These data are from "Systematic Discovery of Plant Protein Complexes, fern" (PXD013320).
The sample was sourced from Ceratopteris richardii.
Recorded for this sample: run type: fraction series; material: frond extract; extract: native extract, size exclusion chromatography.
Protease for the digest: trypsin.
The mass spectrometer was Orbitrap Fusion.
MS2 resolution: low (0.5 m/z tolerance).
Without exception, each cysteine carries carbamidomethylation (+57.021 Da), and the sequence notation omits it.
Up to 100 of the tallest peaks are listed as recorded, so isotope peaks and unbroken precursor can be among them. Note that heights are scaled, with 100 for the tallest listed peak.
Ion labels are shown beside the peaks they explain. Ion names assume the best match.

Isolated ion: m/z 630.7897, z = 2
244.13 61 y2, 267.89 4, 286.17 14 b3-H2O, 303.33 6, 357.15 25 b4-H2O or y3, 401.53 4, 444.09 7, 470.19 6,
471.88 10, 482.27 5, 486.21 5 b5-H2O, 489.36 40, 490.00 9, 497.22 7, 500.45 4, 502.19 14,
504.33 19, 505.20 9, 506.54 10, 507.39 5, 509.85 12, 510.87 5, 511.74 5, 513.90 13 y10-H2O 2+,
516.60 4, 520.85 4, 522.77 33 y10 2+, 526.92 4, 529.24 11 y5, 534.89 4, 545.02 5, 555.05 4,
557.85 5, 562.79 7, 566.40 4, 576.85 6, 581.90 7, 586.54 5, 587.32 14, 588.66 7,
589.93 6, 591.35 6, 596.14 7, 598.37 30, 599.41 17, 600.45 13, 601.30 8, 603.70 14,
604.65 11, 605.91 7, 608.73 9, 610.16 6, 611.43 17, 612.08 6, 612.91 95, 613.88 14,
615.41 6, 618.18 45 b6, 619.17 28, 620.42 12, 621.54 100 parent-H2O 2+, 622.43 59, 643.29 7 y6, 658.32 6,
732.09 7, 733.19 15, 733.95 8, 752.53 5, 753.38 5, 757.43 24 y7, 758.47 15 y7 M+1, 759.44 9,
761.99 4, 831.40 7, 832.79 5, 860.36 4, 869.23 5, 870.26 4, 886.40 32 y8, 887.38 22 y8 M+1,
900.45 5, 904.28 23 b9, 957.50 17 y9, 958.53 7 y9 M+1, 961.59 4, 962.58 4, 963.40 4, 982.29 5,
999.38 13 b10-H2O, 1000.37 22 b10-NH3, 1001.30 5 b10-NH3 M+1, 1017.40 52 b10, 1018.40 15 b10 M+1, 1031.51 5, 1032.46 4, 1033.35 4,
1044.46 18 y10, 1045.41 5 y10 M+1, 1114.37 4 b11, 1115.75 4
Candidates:
1. DTSAENNGDLPK (very high, 99%)
Chemical formula: C50H81N15O23
Error: +1.5 ppm
Bonds covered: 9 of 11
Source protein: Endoplasmin homolog (KP509_32G055000, A0A8T2QTH4)
Protein positions: 32-43
Order taken from the database: D1-T2, G8-D9